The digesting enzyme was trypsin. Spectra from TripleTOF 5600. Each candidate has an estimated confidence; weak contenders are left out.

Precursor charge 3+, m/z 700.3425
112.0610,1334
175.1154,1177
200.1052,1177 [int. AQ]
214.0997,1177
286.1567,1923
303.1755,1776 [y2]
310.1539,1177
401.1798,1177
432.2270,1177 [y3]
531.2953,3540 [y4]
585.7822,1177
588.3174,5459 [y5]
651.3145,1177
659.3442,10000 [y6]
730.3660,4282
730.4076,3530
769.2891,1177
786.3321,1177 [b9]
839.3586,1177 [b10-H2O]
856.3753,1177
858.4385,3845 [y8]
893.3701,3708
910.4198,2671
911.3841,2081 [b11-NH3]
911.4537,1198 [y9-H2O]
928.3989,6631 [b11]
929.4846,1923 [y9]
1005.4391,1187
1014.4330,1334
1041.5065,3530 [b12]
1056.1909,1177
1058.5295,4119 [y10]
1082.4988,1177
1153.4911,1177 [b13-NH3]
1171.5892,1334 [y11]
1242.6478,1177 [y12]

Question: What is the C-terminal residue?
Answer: R, arginine.

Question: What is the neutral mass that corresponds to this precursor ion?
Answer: Using (m/z − 1.00728) × 3, the mass is 2098.006 Da.

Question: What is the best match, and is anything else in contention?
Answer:
1. AATAGNGNEAAIEAQAAGVEQR: 0.99

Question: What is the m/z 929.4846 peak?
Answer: The ion y9 accounts for m/z 929.4846: the last 9 residues (AQAAGVEQR), charge 1+.